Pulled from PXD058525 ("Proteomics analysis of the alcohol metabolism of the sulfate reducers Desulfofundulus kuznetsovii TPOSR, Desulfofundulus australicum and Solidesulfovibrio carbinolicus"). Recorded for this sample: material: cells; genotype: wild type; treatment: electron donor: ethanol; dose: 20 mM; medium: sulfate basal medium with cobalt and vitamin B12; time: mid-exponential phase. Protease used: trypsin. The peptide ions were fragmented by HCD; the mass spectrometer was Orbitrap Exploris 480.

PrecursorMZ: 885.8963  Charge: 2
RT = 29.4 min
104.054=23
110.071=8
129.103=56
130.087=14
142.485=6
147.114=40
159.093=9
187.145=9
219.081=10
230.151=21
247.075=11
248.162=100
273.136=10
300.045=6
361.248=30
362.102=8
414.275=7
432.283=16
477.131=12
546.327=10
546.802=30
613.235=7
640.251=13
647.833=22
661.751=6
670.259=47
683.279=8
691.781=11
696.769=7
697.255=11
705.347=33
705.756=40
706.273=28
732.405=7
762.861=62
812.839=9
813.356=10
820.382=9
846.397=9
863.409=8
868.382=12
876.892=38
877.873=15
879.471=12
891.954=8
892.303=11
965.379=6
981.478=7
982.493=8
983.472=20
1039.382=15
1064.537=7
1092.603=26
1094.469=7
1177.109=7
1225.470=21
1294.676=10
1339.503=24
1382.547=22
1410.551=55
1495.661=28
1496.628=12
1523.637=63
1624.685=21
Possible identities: {"MDDDSDGRFWNALTK": "99%"}
Chemical formula: C75H111N21O27S
Calculated mass: 1769.7679 Da
Backbone bonds with an ion: 12 of 14
Protein match: Magnesium/cobalt efflux protein (C3Y92_12040, A0A4P6HL95)
Residues: 1-15
Precursor neutral mass: 1769.778 Da
Residues the ladder does not order: S5-D6, G7-R8
Assignments:
- imm(M), 104.054
- y1-H2O+, 129.103
- y1-NH3+, 130.087
- y1+, 147.114
- imm(W), 159.093
- a2+, 219.081
- y2-H2O+, 230.151
- b2+, 247.075
- y2+, 248.162
- y3+, 361.248
- b3+, 362.102
- y4-H2O+, 414.275
- y4+, 432.283
- b4+, 477.131
- y5+, 546.327
- y9++, 546.802
- b10++, 613.235
- y11++, 647.833
- b11-NH3++, 661.751
- b11++, 670.259
- b12-H2O++, 696.769
- b12-NH3++, 697.255
- y12++, 705.347
- y6+, 732.405
- y13++, 762.861
- b14++, 812.839
- y14++, 820.382
- precursor-H2O++, 876.892
- y7+, 879.471
- b8+, 892.303
- b9+, 1039.382
- y9+, 1092.603
- b10+, 1225.470
- y11+, 1294.676
- b11+, 1339.503
- a12+, 1382.547
- b12+, 1410.551
- b13+, 1523.637
- b14+, 1624.685